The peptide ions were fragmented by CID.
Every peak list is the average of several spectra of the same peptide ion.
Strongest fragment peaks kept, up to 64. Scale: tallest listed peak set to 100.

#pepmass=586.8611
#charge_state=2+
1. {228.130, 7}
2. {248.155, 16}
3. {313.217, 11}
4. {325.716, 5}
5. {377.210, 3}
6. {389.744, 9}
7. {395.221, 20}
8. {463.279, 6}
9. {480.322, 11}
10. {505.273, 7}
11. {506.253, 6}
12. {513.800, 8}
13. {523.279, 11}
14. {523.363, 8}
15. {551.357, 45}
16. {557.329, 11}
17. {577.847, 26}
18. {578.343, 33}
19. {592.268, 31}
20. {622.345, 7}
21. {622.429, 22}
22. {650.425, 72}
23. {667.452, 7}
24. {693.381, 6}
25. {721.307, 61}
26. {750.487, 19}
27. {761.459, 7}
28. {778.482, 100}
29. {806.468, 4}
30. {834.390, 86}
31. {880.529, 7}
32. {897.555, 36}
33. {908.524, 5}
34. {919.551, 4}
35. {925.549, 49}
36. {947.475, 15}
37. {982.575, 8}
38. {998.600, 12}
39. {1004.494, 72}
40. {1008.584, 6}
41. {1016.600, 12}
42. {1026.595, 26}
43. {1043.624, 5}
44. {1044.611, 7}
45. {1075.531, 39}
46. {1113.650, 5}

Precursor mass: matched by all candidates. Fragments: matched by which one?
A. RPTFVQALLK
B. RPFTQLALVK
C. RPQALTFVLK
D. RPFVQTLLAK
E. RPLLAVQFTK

E, sequence RPLLAVQFTK. b and y ions that find a matching peak: 4 for A, 4 for B, 4 for C, 4 for D and 18 for E.

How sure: secure
Peak annotations:
228.130 VQ internal
248.155 y2+
325.716 b6++
377.210 y3-H2O+
389.744 b7++
395.221 y3+
463.279 b8++
480.322 b4+
505.273 y4-H2O+
506.253 y4-NH3+
513.800 b9++
523.279 y4+
523.363 a5+
551.357 b5+
577.847 parent-H2O++
578.343 parent-NH3++
622.345 y5+
622.429 a6+
650.425 b6+
693.381 y6+
750.487 a7+
761.459 b7-NH3+
778.482 b7+
806.468 y7+
897.555 a8+
908.524 b8-NH3+
919.551 y8+
925.549 b8+
998.600 a9+
1008.584 b9-H2O+
1016.600 y9+
1026.595 b9+